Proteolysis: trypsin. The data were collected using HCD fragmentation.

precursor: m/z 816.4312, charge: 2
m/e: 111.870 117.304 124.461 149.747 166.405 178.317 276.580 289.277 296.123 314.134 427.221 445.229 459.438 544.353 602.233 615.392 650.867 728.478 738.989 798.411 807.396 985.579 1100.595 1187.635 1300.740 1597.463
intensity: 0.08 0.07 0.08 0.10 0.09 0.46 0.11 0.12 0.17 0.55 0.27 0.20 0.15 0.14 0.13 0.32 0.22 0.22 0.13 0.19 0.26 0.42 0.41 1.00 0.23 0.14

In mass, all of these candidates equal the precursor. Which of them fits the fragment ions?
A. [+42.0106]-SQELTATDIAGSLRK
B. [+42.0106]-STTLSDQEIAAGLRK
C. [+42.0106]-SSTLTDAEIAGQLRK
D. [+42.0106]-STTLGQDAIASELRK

B fits best.

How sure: 0.99
Peak annotations: 1187.635 = y11; 314.134 = b3-H2O; 985.579 = y9; 1100.595 = y10; 615.392 = y6; 427.221 = b4-H2O; 1300.740 = y12; 650.867 = y12^2; 728.478 = y7; 445.229 = b4; 544.353 = y5